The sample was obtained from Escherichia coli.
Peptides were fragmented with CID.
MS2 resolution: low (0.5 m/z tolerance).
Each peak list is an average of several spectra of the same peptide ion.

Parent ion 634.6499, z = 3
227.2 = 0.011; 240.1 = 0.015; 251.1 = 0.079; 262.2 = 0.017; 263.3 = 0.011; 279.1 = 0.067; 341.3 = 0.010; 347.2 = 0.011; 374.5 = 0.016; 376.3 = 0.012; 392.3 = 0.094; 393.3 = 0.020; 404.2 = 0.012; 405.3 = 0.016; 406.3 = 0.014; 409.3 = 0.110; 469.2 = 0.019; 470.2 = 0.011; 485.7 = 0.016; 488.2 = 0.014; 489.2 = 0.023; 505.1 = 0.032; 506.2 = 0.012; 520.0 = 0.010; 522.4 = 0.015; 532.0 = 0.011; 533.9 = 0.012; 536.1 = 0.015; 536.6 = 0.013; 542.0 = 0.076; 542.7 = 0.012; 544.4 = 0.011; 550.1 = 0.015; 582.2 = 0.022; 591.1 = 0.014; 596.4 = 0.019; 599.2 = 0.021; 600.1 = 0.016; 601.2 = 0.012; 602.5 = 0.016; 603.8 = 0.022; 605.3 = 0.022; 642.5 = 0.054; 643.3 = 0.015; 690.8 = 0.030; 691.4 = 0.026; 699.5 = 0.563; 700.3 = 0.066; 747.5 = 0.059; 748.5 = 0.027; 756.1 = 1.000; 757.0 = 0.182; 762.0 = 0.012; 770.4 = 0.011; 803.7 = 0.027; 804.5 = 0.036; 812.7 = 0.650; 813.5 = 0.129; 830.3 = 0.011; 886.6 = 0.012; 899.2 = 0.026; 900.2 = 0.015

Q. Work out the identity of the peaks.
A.
y12 2+ 642.5
y14 2+ 756.1
y15 2+ 812.7
b2 279.1
b3 392.3
b7 804.5
a2 251.1
y13 2+ or b12 2+ 699.5
b3 M+1 393.3

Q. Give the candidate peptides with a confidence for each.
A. DYIINGQEAQHQVSTAK (confidence 0.99)

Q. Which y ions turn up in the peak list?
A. y12, y14 and y15.

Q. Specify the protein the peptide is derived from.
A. Hexuronate transporter (exuT, P0AA78), residues 200 to 216.

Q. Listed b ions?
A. b2, b3 and b7.

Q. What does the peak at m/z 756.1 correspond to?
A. The signal at m/z 756.1 corresponds to y14 2+, namely the last 14 residues (INGQEAQHQVSTAK), charge 2+.